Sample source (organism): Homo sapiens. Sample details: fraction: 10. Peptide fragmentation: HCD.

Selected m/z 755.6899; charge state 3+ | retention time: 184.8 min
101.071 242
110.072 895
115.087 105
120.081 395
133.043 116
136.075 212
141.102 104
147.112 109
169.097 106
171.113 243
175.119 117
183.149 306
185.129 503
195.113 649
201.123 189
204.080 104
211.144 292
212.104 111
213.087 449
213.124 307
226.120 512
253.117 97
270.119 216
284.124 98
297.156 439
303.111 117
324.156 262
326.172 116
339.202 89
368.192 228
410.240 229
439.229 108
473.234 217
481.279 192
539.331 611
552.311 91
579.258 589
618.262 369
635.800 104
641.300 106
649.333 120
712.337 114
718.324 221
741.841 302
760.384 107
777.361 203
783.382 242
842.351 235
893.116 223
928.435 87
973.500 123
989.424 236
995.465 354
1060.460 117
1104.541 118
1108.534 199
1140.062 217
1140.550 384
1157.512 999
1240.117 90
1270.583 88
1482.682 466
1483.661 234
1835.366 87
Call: LPQAAAC(cam)APDLPAFSHGGFSHN [secure]
Theoretical neutral mass: 2264.0433 Da; Mass error: +2.0 ppm; Cleavages seen: 14 of 21
Annotated peaks: 270.119 is y2 | 618.262 is y6 | 842.351 is y8 | 989.424 is y9 | 1060.460 is y10 | 1157.512 is y11 | 579.258 is y11^2 | 1270.583 is y12 | 635.800 is y12^2 | 1482.682 is y14 | 741.841 is y14^2 | 777.361 is y15^2 | 211.144 is b2 | 339.202 is b3 | 410.240 is b4 | 481.279 is b5 | 552.311 is b6 | 712.337 is b7 | 783.382 is b8 | 995.465 is b10 | 1108.534 is b11 | 183.149 is a2 | 141.102 is AP-CO internal | 169.097 is AP internal | 213.087 is PD internal | 226.120 is PQ internal | 284.124 is APD internal | 297.156 is PQA internal | 303.111 is AAC(cam) internal | 326.172 is PDL internal | 368.192 is PQAA internal | 439.229 is PQAAA internal | 101.071 is imm. Q | 110.072 is imm. H | 120.081 is imm. F | 133.043 is imm. C(cam)